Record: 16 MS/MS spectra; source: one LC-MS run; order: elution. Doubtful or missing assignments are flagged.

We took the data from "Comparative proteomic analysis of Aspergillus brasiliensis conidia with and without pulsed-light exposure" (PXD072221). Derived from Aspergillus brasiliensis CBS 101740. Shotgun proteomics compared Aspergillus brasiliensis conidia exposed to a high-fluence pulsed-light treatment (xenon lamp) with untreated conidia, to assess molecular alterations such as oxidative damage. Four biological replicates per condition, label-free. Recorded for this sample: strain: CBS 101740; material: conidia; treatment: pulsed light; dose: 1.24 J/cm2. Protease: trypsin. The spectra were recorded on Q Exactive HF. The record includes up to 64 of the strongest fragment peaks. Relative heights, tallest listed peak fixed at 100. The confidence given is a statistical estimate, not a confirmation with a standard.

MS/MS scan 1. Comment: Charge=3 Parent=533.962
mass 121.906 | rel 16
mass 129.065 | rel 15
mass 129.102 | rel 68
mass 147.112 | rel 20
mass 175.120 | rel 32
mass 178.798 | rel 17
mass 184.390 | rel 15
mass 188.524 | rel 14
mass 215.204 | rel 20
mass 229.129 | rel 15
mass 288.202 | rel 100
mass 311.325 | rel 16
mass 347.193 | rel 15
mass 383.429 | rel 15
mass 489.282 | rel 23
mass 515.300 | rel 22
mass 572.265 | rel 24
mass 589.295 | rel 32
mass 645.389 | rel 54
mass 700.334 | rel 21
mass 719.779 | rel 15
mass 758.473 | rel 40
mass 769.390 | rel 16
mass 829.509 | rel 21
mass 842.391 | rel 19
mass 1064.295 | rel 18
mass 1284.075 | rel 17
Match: KEEQGQAAIEQIKK
Est. probability: 0.90
Annotated peaks:
* 147.112 = y1
* 645.389 = y5
* 758.473 = y6
* 829.509 = y7
* 572.265 = b5
* 842.391 = b8
* 129.102 = y1-H2O

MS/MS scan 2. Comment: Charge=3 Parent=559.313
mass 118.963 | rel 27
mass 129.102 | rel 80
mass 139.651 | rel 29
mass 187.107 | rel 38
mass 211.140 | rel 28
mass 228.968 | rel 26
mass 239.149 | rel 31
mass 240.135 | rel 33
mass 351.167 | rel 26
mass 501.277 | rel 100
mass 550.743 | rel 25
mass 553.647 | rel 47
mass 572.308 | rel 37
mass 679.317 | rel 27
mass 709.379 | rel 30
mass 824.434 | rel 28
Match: QKEALAVINHAPTQR
Est. probability: 0.60
Annotated peaks:
* 501.277 = y4
* 572.308 = y5
* 709.379 = y6
* 239.149 = b2-H2O
* 240.135 = b2-NH3
* 553.647 = parent-NH3^3+

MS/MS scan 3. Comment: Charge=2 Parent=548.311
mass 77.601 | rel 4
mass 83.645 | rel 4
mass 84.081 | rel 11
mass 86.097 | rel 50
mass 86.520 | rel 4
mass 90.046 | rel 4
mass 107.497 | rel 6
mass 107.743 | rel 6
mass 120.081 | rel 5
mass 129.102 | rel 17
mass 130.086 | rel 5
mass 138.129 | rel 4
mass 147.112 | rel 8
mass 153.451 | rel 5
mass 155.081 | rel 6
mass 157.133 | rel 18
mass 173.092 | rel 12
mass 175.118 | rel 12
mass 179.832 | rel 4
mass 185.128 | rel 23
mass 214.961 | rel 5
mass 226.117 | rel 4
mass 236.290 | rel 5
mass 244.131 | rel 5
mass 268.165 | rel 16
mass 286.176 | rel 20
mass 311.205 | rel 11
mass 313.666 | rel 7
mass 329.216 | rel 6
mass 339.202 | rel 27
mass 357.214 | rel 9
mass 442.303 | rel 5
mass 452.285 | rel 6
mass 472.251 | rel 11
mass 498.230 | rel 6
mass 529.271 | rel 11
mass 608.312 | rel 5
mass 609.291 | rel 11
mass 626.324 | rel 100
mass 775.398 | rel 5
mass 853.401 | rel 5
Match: LATAIPGPNNK
Est. probability: 0.99
Annotated peaks:
* 147.112 = y1
* 472.251 = y4
* 529.271 = y5
* 626.324 = y6
* 313.666 = y6^2+
* 185.128 = b2
* 286.176 = b3
* 357.214 = b4
* 129.102 = y1-H2O
* 130.086 = y1-NH3
* 244.131 = y2-NH3
* 609.291 = y6-NH3
* 268.165 = b3-H2O
* 339.202 = b4-H2O
* 452.285 = b5-H2O
* 157.133 = a2
* 329.216 = a4
* 155.081 = internal-PG
* 173.092 = internal-AT
* 84.081 = Imm-K-NH3
* 86.097 = Imm-L/I

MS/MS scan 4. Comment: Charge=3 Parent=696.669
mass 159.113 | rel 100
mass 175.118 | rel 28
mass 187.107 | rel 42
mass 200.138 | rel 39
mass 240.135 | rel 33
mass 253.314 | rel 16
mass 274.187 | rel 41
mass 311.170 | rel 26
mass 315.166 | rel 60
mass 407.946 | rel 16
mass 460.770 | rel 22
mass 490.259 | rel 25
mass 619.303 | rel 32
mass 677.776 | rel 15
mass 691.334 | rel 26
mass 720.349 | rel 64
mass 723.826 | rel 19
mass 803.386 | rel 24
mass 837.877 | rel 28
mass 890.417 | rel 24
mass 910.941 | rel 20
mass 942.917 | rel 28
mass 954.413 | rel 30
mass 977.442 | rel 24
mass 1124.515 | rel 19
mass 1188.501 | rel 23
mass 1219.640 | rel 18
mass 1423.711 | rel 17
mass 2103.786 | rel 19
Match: SVQVTQKEFSSM(+15.99)TESEVR
Est. probability: 0.99
Annotated peaks:
* 175.118 = y1
* 274.187 = y2
* 490.259 = y4
* 619.303 = y5
* 720.349 = y6
* 954.413 = y8
* 1188.501 = y10
* 837.877 = y14^2+
* 187.107 = b2
* 315.166 = b3
* 803.386 = y7-CH4SO
* 890.417 = y8-CH4SO
* 1124.515 = y10-CH4SO
* 159.113 = a2

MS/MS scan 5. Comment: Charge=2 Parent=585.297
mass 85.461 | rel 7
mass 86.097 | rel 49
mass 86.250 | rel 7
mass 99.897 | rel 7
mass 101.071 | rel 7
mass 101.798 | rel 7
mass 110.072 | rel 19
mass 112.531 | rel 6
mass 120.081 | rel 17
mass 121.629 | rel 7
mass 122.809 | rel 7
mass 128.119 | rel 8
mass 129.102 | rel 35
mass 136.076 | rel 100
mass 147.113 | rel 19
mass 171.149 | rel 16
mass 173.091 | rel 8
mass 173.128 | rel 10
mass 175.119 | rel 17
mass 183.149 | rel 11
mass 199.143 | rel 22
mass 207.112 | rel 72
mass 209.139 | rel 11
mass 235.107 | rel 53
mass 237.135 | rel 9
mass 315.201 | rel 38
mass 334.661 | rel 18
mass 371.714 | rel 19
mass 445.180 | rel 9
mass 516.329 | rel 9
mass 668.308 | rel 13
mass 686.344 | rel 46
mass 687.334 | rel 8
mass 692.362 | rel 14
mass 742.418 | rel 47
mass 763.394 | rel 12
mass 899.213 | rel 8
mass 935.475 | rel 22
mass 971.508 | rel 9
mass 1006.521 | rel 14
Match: YAATATFEPAK
Est. probability: 0.99
Annotated peaks:
* 147.113 = y1
* 315.201 = y3
* 692.362 = y6
* 763.394 = y7
* 935.475 = y9
* 1006.521 = y10
* 235.107 = b2
* 129.102 = y1-H2O
* 207.112 = a2
* 173.091 = internal-AT
* 120.081 = Imm-F
* 136.076 = Imm-Y

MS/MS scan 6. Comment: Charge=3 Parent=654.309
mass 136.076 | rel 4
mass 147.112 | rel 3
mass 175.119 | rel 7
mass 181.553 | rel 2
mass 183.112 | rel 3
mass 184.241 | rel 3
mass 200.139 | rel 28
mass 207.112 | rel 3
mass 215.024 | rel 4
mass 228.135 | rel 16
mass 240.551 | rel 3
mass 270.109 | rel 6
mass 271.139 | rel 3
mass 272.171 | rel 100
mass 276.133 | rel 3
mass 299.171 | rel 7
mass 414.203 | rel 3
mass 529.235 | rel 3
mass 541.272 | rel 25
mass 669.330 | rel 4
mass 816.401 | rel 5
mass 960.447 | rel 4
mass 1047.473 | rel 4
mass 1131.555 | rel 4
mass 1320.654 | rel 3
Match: NIASQGGQASSGSFQPGDPR
Est. probability: 0.90
Annotated peaks:
* 175.119 = y1
* 272.171 = y2
* 541.272 = y5
* 271.139 = y5^2+
* 669.330 = y6
* 816.401 = y7
* 960.447 = y9
* 228.135 = b2
* 299.171 = b3
* 200.139 = a2
* 270.109 = internal-PGD
* 276.133 = internal-FQ

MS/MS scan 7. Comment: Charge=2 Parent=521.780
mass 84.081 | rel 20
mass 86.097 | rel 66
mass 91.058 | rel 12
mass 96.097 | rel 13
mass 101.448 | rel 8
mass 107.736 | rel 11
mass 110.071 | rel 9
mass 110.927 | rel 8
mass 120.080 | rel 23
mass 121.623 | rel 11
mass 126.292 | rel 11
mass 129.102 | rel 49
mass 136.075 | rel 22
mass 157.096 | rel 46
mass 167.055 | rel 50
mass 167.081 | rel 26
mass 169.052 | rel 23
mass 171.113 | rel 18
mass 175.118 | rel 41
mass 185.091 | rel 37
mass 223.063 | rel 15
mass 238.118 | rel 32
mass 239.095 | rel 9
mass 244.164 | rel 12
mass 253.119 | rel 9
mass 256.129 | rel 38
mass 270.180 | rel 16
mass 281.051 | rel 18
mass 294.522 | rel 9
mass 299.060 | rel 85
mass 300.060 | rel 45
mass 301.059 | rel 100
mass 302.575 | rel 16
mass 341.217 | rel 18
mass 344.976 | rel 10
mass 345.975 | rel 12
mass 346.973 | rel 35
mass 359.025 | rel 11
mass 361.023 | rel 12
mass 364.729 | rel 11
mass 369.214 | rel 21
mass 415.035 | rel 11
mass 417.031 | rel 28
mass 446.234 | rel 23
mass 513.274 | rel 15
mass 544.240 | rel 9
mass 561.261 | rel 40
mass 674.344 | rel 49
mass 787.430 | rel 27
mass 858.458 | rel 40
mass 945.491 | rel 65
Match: PSALLDEAAR
Est. probability: 0.99
Annotated peaks:
* 175.118 = y1
* 446.234 = y4
* 561.261 = y5
* 674.344 = y6
* 787.430 = y7
* 858.458 = y8
* 945.491 = y9
* 185.091 = b2
* 256.129 = b3
* 369.214 = b4
* 544.240 = y5-NH3
* 167.081 = b2-H2O
* 238.118 = b3-H2O
* 157.096 = a2
* 341.217 = a4
* 86.097 = Imm-L/I

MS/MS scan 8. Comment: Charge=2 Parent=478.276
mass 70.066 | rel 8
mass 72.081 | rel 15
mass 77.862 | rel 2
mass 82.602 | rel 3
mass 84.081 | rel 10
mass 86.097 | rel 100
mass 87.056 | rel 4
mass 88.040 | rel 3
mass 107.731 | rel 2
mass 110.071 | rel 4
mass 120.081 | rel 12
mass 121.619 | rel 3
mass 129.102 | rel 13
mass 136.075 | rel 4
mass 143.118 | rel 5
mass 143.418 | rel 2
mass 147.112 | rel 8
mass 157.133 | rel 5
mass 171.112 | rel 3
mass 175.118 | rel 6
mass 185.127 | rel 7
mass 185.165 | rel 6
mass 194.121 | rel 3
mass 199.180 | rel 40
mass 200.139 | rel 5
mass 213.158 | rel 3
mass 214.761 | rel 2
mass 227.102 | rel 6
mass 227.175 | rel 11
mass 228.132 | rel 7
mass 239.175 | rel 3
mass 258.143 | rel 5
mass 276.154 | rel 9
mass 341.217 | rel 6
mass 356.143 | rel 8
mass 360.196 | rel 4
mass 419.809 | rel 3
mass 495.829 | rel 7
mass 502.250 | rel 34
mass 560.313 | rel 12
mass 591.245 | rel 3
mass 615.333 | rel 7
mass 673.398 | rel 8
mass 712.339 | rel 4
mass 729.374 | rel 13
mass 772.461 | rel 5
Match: LLNLPEEK
Est. probability: 0.99
Annotated peaks:
* 147.112 = y1
* 276.154 = y2
* 502.250 = y4
* 615.333 = y5
* 729.374 = y6
* 227.175 = b2
* 341.217 = b3
* 129.102 = y1-H2O
* 258.143 = y2-H2O
* 712.339 = y6-NH3
* 199.180 = a2
* 200.139 = internal-LN-CO
* 227.102 = internal-PE
* 228.132 = internal-LN
* 356.143 = internal-PEE
* 70.066 = Imm-P
* 84.081 = Imm-K-NH3
* 86.097 = Imm-L/I
* 87.056 = Imm-N

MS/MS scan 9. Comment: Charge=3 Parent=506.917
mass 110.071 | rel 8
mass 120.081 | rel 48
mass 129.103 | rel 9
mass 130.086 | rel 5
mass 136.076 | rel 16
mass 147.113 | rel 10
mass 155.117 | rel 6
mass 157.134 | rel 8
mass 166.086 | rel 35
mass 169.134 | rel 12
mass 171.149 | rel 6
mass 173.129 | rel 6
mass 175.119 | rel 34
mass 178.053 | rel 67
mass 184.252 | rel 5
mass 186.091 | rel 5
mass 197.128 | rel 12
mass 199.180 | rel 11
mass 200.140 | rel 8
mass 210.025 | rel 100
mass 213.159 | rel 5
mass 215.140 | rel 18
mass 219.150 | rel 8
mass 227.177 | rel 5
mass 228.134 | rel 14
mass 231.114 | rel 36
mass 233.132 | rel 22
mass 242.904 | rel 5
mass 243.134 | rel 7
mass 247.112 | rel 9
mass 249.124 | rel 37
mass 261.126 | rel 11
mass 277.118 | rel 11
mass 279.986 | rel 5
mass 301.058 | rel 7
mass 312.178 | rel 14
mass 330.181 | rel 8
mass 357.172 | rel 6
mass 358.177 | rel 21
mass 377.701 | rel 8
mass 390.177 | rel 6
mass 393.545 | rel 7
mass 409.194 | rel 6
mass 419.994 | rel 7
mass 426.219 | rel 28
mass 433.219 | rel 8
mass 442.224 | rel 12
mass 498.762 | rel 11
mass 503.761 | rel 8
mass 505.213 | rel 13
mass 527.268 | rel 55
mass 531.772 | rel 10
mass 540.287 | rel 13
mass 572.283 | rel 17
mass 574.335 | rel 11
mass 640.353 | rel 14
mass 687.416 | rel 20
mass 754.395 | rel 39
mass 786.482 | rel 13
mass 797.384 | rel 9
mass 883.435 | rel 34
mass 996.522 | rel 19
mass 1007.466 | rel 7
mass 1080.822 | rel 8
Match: EFVM(+15.99)LENLTNHR
Est. probability: 0.99
Annotated peaks:
* 175.119 = y1
* 312.178 = y2
* 426.219 = y3
* 527.268 = y4
* 640.353 = y5
* 754.395 = y6
* 377.701 = y6^2+
* 883.435 = y7
* 442.224 = y7^2+
* 996.522 = y8
* 498.762 = y8^2+
* 572.283 = y9^2+
* 277.118 = b2
* 409.194 = y3-NH3
* 433.219 = y7-H2O^2+
* 540.287 = y9-CH4SO^2+
* 358.177 = b3-H2O
* 505.213 = b4-H2O
* 249.124 = a2
* 197.128 = internal-LT-H2O
* 200.140 = internal-NL-CO
* 215.140 = internal-LT
* 228.134 = internal-NL
* 233.132 = internal-M(+15.99)L-CO
* 243.134 = internal-LE
* 247.112 = internal-VM(+15.99)
* 261.126 = internal-M(+15.99)L
* 110.071 = Imm-H
* 120.081 = Imm-F

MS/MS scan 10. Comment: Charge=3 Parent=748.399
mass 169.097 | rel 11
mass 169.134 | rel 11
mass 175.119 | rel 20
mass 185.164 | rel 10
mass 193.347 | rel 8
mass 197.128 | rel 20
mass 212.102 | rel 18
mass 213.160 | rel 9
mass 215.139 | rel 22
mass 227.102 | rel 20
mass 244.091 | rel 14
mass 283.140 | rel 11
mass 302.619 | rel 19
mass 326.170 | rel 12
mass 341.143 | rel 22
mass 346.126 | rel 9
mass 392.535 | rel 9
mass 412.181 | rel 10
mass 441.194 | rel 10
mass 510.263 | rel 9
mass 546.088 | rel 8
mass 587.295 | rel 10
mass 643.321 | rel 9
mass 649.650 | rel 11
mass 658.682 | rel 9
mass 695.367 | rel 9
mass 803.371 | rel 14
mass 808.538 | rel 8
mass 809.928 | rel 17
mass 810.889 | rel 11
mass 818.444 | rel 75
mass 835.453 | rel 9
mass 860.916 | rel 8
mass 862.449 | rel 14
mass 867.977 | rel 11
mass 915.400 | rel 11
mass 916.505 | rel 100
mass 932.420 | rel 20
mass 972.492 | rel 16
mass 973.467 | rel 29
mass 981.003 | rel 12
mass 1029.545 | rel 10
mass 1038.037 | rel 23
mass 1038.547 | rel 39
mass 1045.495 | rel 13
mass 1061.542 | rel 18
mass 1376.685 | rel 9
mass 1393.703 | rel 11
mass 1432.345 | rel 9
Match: APNEPVPFIAEKDLEVYRR
Est. probability: 0.90
Annotated peaks:
* 175.119 = y1
* 818.444 = y13^2+
* 867.977 = y14^2+
* 916.505 = y15^2+
* 1038.037 = y17^2+
* 169.097 = b2
* 283.140 = b3
* 412.181 = b4
* 809.928 = y13-NH3^2+
* 326.170 = internal-EPV
* 341.143 = internal-PNE
* 1038.547 = y17^2+ iso1

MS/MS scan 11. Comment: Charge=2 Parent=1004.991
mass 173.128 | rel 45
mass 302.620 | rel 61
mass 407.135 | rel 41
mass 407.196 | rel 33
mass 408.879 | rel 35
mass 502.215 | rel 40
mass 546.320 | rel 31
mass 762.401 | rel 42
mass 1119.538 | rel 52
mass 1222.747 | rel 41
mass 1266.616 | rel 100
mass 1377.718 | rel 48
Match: SLGEDLQFEDISEAEAKK
Est. probability: 0.90
Annotated peaks:
* 546.320 = y5
* 762.401 = y7
* 1119.538 = y10
* 1266.616 = y11
* 502.215 = b5
* 173.128 = a2

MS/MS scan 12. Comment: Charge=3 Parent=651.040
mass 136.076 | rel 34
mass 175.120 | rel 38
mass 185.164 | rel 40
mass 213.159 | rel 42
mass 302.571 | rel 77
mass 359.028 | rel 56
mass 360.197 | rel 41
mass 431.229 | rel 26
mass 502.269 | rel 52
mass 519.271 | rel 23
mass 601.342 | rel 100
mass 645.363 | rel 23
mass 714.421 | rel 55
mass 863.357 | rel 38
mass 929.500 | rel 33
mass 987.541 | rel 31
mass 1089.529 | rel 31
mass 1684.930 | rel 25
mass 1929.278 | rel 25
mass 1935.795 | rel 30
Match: GPLKLNTANLSQIVAAGAGR
Est. probability: 0.90
Annotated peaks:
* 175.120 = y1
* 360.197 = y4
* 431.229 = y5
* 502.269 = y6
* 601.342 = y7
* 714.421 = y8
* 929.500 = y10
* 645.363 = parent-NH3^3+
* 185.164 = internal-IV-CO
* 213.159 = internal-IV

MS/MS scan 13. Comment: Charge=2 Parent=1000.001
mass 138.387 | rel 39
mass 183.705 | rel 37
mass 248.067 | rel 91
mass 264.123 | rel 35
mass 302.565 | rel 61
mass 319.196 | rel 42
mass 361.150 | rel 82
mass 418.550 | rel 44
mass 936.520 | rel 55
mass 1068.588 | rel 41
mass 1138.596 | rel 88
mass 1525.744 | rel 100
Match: SC(+57.02)LLGC(+57.02)GITTGYGAAVVTAK
Est. probability: 0.90
Annotated peaks:
* 319.196 = y3
* 936.520 = y10
* 1138.596 = y12
* 1525.744 = y16
* 248.067 = b2
* 361.150 = b3

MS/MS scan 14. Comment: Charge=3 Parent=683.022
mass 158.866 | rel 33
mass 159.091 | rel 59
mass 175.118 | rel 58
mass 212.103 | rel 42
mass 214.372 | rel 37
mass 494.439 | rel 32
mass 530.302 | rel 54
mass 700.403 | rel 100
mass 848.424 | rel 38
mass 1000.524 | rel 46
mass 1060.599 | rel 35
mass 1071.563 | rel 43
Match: TDPNLANHLANWGINLAGR
Est. probability: 0.90
Annotated peaks:
* 175.118 = y1
* 530.302 = y5
* 700.403 = y7
* 1000.524 = y9
* 1071.563 = y10
* 212.103 = internal-PN
* 159.091 = Imm-W

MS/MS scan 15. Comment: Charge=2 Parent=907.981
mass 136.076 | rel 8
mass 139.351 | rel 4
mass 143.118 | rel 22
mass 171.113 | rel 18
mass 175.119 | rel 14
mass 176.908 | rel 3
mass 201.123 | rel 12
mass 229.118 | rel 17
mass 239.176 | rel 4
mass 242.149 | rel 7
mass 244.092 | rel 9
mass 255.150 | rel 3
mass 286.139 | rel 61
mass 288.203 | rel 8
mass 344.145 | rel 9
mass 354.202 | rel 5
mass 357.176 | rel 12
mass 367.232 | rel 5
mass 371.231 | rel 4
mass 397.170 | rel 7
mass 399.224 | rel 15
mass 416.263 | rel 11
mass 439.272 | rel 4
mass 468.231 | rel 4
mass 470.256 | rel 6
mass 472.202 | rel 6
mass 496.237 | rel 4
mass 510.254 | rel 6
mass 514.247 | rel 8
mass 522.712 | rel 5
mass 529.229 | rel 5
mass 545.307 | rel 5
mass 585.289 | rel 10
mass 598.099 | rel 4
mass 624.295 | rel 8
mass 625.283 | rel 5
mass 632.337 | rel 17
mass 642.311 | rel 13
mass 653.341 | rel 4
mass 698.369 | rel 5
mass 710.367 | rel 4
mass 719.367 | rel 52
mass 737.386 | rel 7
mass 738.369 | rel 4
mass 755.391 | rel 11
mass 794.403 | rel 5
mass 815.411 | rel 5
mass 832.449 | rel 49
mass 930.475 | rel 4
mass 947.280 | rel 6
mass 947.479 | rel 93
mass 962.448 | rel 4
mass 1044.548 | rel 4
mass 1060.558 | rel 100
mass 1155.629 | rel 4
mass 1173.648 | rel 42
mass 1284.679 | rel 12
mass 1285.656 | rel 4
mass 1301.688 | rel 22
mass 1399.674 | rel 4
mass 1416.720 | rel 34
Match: GIDLDQLLDLSSEQLR
Est. probability: 0.99
Annotated peaks:
* 175.119 = y1
* 288.203 = y2
* 416.263 = y3
* 545.307 = y4
* 632.337 = y5
* 719.367 = y6
* 832.449 = y7
* 947.479 = y8
* 1060.558 = y9
* 1173.648 = y10
* 1301.688 = y11
* 1416.720 = y12
* 171.113 = b2
* 286.139 = b3
* 399.224 = b4
* 514.247 = b5
* 642.311 = b6
* 755.391 = b7
* 1399.674 = b13
* 1155.629 = y10-H2O
* 1284.679 = y11-NH3
* 496.237 = b5-H2O
* 624.295 = b6-H2O
* 625.283 = b6-NH3
* 737.386 = b7-H2O
* 738.369 = b7-NH3
* 143.118 = a2
* 371.231 = a4
* 201.123 = internal-LS
* 229.118 = internal-ID
* 242.149 = internal-QL
* 244.092 = internal-DQ
* 344.145 = internal-DLD
* 357.176 = internal-LDQ
* 472.202 = internal-DLDQ

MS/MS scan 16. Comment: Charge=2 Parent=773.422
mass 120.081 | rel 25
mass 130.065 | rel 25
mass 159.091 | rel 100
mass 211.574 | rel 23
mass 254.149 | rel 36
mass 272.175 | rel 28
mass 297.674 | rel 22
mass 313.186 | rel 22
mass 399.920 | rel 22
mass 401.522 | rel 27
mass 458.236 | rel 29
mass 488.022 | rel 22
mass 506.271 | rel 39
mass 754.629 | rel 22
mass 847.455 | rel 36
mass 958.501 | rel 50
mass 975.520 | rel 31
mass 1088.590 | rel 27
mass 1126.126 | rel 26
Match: ASLWIQDLLMDLK
Est. probability: 0.90
Annotated peaks:
* 506.271 = y4
* 847.455 = y7
* 975.520 = y8
* 1088.590 = y9
* 458.236 = b4
* 958.501 = y8-NH3
* 254.149 = b3-H2O
* 159.091 = Imm-W